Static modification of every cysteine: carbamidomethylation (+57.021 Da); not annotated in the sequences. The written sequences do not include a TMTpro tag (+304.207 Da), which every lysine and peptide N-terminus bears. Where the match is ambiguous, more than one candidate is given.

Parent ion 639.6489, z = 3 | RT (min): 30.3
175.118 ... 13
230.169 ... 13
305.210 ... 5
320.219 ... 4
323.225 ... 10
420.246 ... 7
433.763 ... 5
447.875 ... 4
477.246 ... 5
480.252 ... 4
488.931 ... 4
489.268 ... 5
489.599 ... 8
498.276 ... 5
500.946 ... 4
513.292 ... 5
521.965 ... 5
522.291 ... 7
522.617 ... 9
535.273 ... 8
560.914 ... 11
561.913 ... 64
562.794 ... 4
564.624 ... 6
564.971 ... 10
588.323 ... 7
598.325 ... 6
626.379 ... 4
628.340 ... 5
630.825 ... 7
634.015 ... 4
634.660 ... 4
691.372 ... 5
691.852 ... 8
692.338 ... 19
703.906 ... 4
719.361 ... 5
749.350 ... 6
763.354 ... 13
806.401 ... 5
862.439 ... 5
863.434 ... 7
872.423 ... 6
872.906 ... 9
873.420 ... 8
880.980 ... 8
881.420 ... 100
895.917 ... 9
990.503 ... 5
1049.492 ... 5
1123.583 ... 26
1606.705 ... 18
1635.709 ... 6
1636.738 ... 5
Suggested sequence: DDEEEEQKMR
Match confidence: 90%
PTMs: only the fixed ones
Calculated mass: 1915.9443 Da
Error: -10.1 ppm
Share of listed intensity explained: 10%
Bonds covered: 6 of 9
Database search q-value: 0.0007
Source protein: Beta-catenin-like protein 1 (CTNNBL1, Q8WYA6)
Protein positions: 20-29
Protein's organism: Homo sapiens
Precursor neutral mass: 1915.925 Da
Order taken from the database: Q7-K8
Explained peaks: y1 (175.118); y4++ (433.763); y5++ (498.276); y8++ (691.852); y9++ (749.350); b1 (420.246); b2 (535.273); b8++ (806.401)

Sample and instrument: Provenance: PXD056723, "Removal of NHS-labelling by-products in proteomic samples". Species listed for the study: Homo sapiens and Bos taurus. Sample details: strain: Expi293; material: cell line tryptic peptides; treatment: Tris quench. Proteins were cut into peptides with trypsin. The measurements used Orbitrap Ascend as the mass spectrometer and HCD for fragmentation.